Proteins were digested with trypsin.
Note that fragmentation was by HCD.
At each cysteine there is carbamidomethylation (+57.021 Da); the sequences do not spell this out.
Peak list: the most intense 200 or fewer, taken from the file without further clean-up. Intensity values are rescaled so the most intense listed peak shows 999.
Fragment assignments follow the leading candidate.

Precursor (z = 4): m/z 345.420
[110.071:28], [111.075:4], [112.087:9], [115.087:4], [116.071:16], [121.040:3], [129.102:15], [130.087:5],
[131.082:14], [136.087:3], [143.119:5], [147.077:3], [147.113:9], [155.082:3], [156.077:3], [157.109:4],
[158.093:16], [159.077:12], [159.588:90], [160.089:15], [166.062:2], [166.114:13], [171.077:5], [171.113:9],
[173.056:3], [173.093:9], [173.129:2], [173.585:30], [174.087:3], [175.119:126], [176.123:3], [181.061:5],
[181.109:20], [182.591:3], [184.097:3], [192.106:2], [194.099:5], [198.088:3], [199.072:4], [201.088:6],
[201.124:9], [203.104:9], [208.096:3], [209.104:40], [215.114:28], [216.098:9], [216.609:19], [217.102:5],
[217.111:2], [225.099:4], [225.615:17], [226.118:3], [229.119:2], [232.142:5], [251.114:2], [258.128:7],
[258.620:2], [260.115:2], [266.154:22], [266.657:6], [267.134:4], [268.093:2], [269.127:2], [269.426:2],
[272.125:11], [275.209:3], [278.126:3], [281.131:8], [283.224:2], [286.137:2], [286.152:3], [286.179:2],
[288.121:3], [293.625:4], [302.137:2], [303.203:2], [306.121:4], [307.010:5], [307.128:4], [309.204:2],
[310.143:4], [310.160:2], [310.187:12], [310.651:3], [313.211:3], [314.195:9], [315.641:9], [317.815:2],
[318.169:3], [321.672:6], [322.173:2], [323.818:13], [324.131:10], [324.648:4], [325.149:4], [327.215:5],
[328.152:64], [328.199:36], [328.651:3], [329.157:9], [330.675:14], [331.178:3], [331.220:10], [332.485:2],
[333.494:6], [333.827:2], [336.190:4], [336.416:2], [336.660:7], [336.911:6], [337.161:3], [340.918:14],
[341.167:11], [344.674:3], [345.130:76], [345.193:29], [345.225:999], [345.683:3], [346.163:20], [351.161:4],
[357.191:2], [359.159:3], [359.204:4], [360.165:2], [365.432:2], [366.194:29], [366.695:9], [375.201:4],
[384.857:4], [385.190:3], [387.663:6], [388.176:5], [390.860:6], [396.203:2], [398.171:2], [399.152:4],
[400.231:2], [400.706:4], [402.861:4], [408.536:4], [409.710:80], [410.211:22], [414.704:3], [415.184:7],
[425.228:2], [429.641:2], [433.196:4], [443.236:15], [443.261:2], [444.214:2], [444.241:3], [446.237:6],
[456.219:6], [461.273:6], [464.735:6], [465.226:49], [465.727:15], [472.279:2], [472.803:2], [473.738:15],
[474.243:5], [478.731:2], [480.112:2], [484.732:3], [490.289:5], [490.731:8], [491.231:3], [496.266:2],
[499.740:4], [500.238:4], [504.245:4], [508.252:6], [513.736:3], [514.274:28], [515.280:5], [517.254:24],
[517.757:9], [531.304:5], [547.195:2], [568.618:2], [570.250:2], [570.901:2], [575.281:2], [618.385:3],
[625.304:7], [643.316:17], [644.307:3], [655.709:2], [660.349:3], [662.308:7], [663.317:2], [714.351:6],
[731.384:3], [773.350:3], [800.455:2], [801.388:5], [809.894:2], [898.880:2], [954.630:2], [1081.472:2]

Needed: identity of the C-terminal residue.
The residue is arginine (R).

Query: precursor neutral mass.
The expression (m/z − 1.00728) × 4 evaluates to 1377.651 Da.

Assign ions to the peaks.
175.12 y1, 331.22 y2, 166.11 y2++, 531.30 y4, 266.15 y4++, 660.35 y5, 330.68 y5++, 731.38 y6, 366.19 y6++, 409.71 y7++, 473.74 y8++, 517.25 y9++, 390.86 y10+++, 209.10 b2, 173.59 b3++, 433.20 b4, 281.13 b5++, 324.65 b6++, 157.11 y1-H2O, 158.09 y1-NH3, 313.21 y2-H2O, 314.20 y2-NH3, 443.24 y3-NH3, 514.27 y4-NH3, 643.32 y5-NH3, 321.67 y5-H2O++, 714.35 y6-NH3, 357.19 y6-H2O++, 801.39 y7-NH3, 400.71 y7-H2O++, 464.74 y8-H2O++, 465.23 y8-NH3++, 508.25 y9-H2O++, 328.15 b3-H2O, 415.18 b4-H2O, 208.10 b4-H2O++, 272.13 b5-H2O++, 315.64 b6-H2O++, 351.16 b7-H2O++, 181.11 a2, 318.17 a3, 340.92 parent-H2O++++, 341.17 parent-NH3++++, 131.08 SA-CO internal, 159.08 SA internal, 173.09 AE-CO internal, 198.09 SQ-H2O internal, 201.09 AE internal, 216.10 SQ internal, 225.10 HS internal, 286.15 ER internal, 288.12 SAE internal, 359.16 SAEA internal, 110.07 H immonium, 112.09 R-NH3 immonium, 111.08 H immonium M+1, 174.09 b3++ M+1, 176.12 y1 M+1, 266.66 y4++ M+1, 322.17 y5-H2O++ M+1, 329.16 b3-H2O M+1, 331.18 y5++ M+1, 366.70 y6++ M+1, 410.21 y7++ M+1, 444.24 y3-NH3 M+1, 465.73 y8-NH3++ M+1, 474.24 y8++ M+1, 515.28 y4-NH3 M+1, 517.76 y9++ M+1

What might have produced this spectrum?
HAHSQSAEAERR (prob. 99%)

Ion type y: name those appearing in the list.
y1, y2, y4, y5, y6, y7, y8, y9 and y10.